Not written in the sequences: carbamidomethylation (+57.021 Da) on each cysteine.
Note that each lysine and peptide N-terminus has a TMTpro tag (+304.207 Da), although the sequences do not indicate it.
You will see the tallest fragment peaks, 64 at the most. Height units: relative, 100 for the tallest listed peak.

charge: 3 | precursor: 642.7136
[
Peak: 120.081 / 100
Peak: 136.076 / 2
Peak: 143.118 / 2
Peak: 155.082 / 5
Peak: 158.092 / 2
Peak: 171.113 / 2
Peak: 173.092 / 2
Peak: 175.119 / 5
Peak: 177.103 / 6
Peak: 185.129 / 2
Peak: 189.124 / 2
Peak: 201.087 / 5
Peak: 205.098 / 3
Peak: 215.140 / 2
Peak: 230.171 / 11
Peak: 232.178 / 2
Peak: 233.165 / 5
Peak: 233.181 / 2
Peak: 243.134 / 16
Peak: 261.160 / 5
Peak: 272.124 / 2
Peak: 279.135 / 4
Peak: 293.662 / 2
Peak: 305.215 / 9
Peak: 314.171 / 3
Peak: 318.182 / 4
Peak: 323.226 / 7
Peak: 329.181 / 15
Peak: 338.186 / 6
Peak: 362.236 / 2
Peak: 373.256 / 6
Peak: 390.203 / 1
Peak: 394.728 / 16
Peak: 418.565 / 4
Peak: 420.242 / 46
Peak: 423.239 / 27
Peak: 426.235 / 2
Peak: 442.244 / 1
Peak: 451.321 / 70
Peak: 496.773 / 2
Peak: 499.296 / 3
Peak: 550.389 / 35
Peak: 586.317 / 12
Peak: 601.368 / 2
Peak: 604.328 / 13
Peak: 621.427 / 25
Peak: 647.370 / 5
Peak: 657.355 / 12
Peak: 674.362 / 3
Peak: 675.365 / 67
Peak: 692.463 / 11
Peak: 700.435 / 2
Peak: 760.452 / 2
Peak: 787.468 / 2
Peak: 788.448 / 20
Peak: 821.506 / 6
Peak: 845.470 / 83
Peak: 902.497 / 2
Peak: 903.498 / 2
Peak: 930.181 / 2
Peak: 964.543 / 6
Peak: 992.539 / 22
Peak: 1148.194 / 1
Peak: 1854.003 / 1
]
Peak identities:
* 451.32 = y1 +K
* 550.39 = y2 +V
* 621.43 = y3 +A
* 692.46 = y4 +A
* 821.51 = y5 +E
* 420.24 = b1 +D
* 604.33 = b3 +PS
* 675.37 = b4 +A
* 788.45 = b5 +L
* 845.47 = b6 +G
* 992.54 = b7 +F
* 586.32 = b3-18
* 657.36 = b4-18
* 647.37 = a4
* 760.45 = a5
* 964.54 = a7
* 143.12 = internal LG-28
* 171.11 = internal LG
* 173.09 = internal EA-28
* 177.10 = internal GF-28
* 185.13 = internal AL
* 201.09 = internal EA
* 205.10 = internal GF
* 215.14 = internal LE-28
* 233.17 = internal FL-28
* 243.13 = internal LE
* 261.16 = internal FL
* 272.12 = internal EAA
* 314.17 = internal LEA
* 318.18 = internal LGF
* 329.18 = internal SALG
* 390.20 = internal FLE
* 426.24 = internal PSALG
* 120.08 = immonium F
* 305.22 = tag ion
Proposed sequence: DPSALGFLEAAVK 99%
Modifications: only the fixed ones
Theoretical neutral mass: 1925.1119 Da
Mass error: +3.7 ppm
Protein match: Synaptotagmin-6 (Syt6, Q62746)
Measured neutral mass: 1925.119 Da

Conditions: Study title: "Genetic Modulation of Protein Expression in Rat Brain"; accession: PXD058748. Origin (species): Rattus norvegicus. Sample details: material: whole brain. Enzymatic digestion was performed using trypsin. How were the spectra acquired? On Orbitrap Fusion, using HCD.